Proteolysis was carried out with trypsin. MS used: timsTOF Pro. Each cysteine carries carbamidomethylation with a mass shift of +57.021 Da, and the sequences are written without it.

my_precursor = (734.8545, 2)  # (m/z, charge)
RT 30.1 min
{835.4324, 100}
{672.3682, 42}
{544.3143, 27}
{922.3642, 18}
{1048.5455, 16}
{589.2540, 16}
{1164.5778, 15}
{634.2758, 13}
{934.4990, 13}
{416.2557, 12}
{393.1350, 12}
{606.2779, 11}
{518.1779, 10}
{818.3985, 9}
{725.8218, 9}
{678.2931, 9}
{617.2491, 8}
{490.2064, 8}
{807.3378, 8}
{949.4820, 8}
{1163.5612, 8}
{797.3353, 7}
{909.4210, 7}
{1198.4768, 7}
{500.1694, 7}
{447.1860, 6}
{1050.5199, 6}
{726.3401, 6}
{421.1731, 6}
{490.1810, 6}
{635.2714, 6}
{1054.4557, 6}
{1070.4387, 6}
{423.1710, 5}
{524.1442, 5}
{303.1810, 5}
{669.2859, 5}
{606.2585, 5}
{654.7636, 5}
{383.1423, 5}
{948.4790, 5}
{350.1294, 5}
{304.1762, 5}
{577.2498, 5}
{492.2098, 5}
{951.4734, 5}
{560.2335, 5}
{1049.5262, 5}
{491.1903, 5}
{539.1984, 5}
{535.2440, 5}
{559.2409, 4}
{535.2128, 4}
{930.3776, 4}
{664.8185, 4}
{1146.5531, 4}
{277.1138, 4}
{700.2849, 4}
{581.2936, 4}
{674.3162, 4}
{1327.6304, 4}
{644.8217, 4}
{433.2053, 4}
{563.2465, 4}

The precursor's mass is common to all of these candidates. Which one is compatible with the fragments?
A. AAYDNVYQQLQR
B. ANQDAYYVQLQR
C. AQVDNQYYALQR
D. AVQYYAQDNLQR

A
Matched b and y ions per candidate: 12 for A, 3 for B, 2 for C and 2 for D.

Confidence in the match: near certain
Fragment ions: 303.1810 is y2, 350.1294 is internal AYD, 393.1350 is internal YDN, 416.2557 is y3, 421.1731 is b4, 518.1779 is b5-NH3, 535.2128 is b5, 544.3143 is y4, 606.2779 is a6, 617.2491 is b6-NH3, 634.2758 is b6, 672.3682 is y5, 726.3401 is precursor-NH3++, 797.3353 is b7, 818.3985 is y6-NH3, 835.4324 is y6, 934.4990 is y7, 1048.5455 is y8, 1146.5531 is y9-NH3, 1163.5612 is y9